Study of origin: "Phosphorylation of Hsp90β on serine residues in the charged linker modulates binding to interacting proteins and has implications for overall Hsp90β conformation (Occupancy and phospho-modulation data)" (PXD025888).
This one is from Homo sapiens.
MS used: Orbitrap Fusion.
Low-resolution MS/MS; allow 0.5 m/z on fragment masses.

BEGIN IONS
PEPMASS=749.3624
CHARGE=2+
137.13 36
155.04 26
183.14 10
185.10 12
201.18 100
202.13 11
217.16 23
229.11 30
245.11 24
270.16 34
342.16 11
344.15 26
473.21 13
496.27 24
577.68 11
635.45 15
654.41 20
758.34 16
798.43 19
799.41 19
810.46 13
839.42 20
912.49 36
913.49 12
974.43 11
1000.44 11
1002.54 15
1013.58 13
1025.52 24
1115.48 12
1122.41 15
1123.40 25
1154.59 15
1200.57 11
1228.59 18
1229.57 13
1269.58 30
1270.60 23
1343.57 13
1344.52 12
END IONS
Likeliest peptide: DLDELSR[+10.0083]YPEDK[+8.0142]
Chance of being right: 99%
Modified residues: a heavy SILAC label on R7 and a heavy SILAC label on K12
Monoisotopic mass: 1496.7114 Da
Error: -0.7 ppm
Intensity explained: 67%
Bond coverage: 8 of 11
Source protein: Matrin-3 (MATR3, P43243)
Observed mass: 1496.710 Da
Order not shown by the fragments: D1-L2, S6-R7, P9-E10
Explained peaks:
mz,ion
201.18,a2+
137.13,y1-H2O+
912.49,y7+
270.16,y2+
229.11,b2+
1269.58,y10+
344.15,b3+
155.04,y1+
496.27,y4+
1025.52,y8+
1270.60,y10+ isotope
839.42,b7+
1228.59,b10+
635.45,y10++
1002.54,b8+
1154.59,y9+
473.21,b4+
1343.57,b11+
1229.57,b10+ isotope
1344.52,b11+ isotope
913.49,y7+ isotope
1200.57,a10+